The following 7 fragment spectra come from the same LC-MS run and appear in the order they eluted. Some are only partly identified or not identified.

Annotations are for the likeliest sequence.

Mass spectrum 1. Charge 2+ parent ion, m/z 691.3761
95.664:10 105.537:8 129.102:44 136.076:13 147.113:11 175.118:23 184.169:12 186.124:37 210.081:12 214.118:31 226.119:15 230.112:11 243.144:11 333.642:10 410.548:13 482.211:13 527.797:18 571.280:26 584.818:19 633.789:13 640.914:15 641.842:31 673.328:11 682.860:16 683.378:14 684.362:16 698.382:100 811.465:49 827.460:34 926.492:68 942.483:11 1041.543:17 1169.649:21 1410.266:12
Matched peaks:
- y1, 175.12
- y6, 698.38
- y7, 811.47
- y8, 926.49
- y9++, 527.80
- y10++, 584.82
- y11++, 641.84
- b2, 214.12
- b5, 571.28
- b6, 684.36
- a2, 186.12
- p-NH3++, 682.86
- int(NK), 243.14
Putative peptide: VNNKDLPSPIER
Reliability: fairly high

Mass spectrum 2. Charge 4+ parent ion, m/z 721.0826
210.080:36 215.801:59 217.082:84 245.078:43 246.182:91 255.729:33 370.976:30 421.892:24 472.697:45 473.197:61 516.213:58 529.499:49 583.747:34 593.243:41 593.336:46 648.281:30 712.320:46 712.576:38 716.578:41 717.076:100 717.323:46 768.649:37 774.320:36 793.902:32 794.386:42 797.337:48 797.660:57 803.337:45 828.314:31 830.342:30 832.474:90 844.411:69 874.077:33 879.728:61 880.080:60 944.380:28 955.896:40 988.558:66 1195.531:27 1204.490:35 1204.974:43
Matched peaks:
- y2, 246.18
- y8, 832.47
- y9, 988.56
- y14++, 793.90
- y15++, 844.41
- b2, 245.08
- b6, 830.34
- b7, 944.38
- b7++, 472.70
- b8++, 516.21
- b10++, 648.28
- b13++, 828.31
- b20-H2O++, 1204.49
- b20-NH3++, 1204.97
- a2, 217.08
- p-H2O++++, 716.58
Putative peptide: DEYERHNSYTC[Carbamidomethyl]EATHK[Formyl]TSTSPIVK
Reliability: very low
Not ruled out: DEYERHNSYTC[Carbamidomethyl]EAT[Formyl]HKTSTSPIVK, very low

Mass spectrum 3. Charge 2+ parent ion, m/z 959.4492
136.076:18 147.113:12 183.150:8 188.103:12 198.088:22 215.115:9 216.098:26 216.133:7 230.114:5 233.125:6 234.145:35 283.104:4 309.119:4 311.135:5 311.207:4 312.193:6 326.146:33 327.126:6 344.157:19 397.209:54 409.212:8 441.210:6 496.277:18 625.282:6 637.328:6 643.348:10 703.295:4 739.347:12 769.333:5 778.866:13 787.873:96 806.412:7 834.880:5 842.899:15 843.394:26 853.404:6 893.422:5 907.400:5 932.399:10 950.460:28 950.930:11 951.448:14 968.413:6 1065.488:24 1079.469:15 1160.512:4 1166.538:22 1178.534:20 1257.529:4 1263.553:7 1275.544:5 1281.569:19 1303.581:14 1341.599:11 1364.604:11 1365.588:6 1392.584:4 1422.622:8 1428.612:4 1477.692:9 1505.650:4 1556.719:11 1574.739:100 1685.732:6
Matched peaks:
- y1, 147.11
- y2, 234.15
- y3, 397.21
- y4, 496.28
- y12, 1364.60
- y13, 1477.69
- y13++, 739.35
- y14, 1574.74
- y14++, 787.87
- b2, 216.10
- b3, 344.16
- b4, 441.21
- b13, 1422.62
- y2-H2O, 216.13
- y14-H2O, 1556.72
- y14-H2O++, 778.87
- y15-H2O++, 842.90
- y15-NH3++, 843.39
- y16-H2O++, 893.42
- b2-H2O, 198.09
- b3-H2O, 326.15
- a2, 188.10
- p-NH3++, 950.93
- int(TQ), 230.11
- immonium Y, 136.08
Putative peptide: NTQPIMDTDGSYVVYSK
Reliability: medium

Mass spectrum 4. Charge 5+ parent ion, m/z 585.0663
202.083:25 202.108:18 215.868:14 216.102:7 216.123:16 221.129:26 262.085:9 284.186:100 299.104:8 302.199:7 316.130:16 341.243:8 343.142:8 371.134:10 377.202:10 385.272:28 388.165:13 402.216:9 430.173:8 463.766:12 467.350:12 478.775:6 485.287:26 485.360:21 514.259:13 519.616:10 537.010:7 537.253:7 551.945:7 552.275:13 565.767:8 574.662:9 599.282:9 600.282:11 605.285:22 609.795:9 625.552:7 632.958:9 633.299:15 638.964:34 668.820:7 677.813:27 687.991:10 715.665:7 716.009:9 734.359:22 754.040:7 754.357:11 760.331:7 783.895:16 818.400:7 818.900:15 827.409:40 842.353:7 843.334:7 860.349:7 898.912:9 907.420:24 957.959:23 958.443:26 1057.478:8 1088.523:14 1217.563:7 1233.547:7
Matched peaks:
- y3, 377.20
- y4, 514.26
- y9, 1088.52
- y10, 1217.56
- y11++, 677.81
- y12++, 734.36
- y13++, 783.90
- y14++, 827.41
- y14+++, 551.95
- y15++, 907.42
- y15+++, 605.29
- y16++, 957.96
- y16+++, 638.96
- y17+++, 687.99
- b2, 202.08
- b3, 388.17
- b8, 860.35
- y5-H2O, 633.30
- y10-H2O++, 600.28
- y11-H2O++, 668.82
- y14-H2O++, 818.40
- y14-NH3++, 818.90
- y15-NH3++, 898.91
- b3-NH3, 371.13
- b8-H2O, 842.35
- b8-NH3, 843.33
- int(TC[Carbamidomethyl]), 262.09
- int(WE), 316.13
- int(NWE), 430.17
- y14+++ iso1, 552.28
Putative peptide: SNWEAGNTFTC[Carbamidomethyl]SVLHEGLH[Oxidation]NHHTEK
Reliability: very low
Not ruled out: SNWEAGNTFTC[Carbamidomethyl]SVLHEGLHNH[Oxidation]HTEK, very low

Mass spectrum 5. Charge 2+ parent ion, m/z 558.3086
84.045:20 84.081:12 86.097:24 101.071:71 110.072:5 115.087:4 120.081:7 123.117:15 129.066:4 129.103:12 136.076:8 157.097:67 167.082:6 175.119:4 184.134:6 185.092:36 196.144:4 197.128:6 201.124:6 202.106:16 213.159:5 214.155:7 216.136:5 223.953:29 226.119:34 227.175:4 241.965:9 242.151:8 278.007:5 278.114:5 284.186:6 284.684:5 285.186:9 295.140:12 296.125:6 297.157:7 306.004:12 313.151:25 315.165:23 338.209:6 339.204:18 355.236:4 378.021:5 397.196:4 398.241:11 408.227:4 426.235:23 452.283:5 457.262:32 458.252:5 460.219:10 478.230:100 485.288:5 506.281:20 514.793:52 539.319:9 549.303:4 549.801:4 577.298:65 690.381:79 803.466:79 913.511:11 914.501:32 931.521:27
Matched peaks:
- y3, 315.17
- y4, 478.23
- y5, 577.30
- y6, 690.38
- y7, 803.47
- y8, 931.52
- y9++, 514.79
- b2, 185.09
- b3, 313.15
- b4, 426.24
- b5, 539.32
- y1-H2O, 129.10
- y2-NH3, 201.12
- y3-H2O, 297.16
- y4-H2O, 460.22
- y8-NH3, 914.50
- y9-NH3++, 506.28
- b2-H2O, 167.08
- b3-H2O, 295.14
- b3-NH3, 296.13
- b4-H2O, 408.23
- a2, 157.10
- a4, 398.24
- p-H2O++, 549.30
- p-NH3++, 549.80
- int(LV), 213.16
- int(QL-CO), 214.16
- int(PQ), 226.12
- int(LL), 227.18
- int(QL), 242.15
- int(PQL), 339.20
- int(QLL), 355.24
- int(PQLL), 452.28
- immonium Q-NH3, 84.05
- immonium K-NH3, 84.08
- immonium L/I, 86.10
- immonium Q, 101.07
- immonium Y, 136.08
Putative peptide: SPQLLVYN[Ammonia-loss]AK
Reliability: medium

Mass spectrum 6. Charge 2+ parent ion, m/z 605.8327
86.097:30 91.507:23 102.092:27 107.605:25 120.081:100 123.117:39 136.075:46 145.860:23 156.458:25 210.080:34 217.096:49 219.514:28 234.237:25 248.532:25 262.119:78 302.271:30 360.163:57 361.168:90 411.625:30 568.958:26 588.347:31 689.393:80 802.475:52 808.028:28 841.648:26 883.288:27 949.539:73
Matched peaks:
- y5, 689.39
- y6, 802.48
- y7, 949.54
- b3, 262.12
- immonium L/I, 86.10
- immonium F, 120.08
Putative peptide: GFGFIKLE[Carbamidomethyl]SR
Reliability: very low
Not ruled out: GFGFIK[Carbamidomethyl]LESR, very low

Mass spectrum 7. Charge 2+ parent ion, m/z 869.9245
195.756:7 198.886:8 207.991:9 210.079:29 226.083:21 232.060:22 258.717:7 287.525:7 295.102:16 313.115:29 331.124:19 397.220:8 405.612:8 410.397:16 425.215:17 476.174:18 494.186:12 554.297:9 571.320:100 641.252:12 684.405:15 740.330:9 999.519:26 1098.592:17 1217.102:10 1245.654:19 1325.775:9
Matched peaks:
- y5, 571.32
- y6, 684.41
- y8, 999.52
- y9, 1098.59
- y10, 1245.65
- b3, 331.12
- b4, 494.19
- b5, 641.25
- b6, 740.33
- y5-NH3, 554.30
- b2-H2O, 226.08
- b3-H2O, 313.12
- b4-H2O, 476.17
- int(WIP), 397.22
- int(PNNV), 425.22
Putative peptide: [Acetyl]-NSSYFVEWIPNNVK
Reliability: low

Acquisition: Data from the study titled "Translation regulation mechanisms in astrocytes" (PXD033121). organism=Mus musculus. Protease for the digest: trypsin. Setup: Q Exactive HF, HCD.